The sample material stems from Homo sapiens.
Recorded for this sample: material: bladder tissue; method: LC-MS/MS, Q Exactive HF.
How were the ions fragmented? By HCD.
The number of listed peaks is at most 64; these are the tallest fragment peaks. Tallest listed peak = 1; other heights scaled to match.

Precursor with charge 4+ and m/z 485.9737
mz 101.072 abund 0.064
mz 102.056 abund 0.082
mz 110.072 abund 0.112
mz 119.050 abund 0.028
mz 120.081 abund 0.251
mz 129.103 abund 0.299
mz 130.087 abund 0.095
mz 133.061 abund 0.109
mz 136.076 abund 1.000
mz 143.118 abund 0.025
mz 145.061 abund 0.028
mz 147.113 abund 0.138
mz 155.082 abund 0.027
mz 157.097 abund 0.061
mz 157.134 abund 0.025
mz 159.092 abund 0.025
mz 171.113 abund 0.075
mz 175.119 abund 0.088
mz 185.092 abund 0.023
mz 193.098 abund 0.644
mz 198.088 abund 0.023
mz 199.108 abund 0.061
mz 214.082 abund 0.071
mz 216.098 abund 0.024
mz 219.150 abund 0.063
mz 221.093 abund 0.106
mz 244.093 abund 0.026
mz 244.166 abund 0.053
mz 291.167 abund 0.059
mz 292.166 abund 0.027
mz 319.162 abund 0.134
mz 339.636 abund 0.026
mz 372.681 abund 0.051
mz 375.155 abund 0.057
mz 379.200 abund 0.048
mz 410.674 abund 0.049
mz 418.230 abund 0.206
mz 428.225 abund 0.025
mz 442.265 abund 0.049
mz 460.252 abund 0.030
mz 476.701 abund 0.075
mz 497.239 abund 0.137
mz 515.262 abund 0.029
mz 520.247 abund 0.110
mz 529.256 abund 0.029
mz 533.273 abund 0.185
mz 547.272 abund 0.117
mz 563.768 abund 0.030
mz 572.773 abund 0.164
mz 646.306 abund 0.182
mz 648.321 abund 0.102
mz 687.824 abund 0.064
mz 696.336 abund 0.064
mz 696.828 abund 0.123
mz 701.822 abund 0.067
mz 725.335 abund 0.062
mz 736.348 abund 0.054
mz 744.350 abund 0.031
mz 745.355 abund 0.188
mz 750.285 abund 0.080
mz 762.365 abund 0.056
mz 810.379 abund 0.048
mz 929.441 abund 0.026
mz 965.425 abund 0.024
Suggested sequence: GYGSSPTFSQTDREHGSK - very high, 99%
Mods: none; Chemical formula: C81H121N25O31; Calculated monoisotopic mass: 1939.8660 Da; Precursor mass error: -0.2 ppm; Backbone bonds with an ion: 10 of 17; Protein match: Epidermal growth factor receptor kinase substrate 8 (EPS8, Q12929); Location: 21-38; Organism: Homo sapiens; Neutral mass: 1939.866 Da
Fragment assignments: 147.113: y1, 291.167: y3, 428.225: y4, 929.441: y8, 529.256: y9^2, 572.773: y10^2, 646.306: y11^2, 696.828: y12^2, 745.355: y13^2, 497.239: y13^3, 221.093: b2, 129.103: y1-18, 130.087: y1-17, 696.336: y6-17, 810.379: y7-18, 520.247: y9-18^2, 563.768: y10-18^2, 687.824: y12-18^2, 736.348: y13-18^2, 193.098: a2, 145.061: int(GS), 157.097: int(SP-28), 171.113: int(PT-28), 185.092: int(SP), 198.088: int(SQ-18), 199.108: int(PT), 216.098: int(SQ), 101.072: imm(Q), 102.056: imm(E), 110.072: imm(H), 120.081: imm(F), 136.076: imm(Y)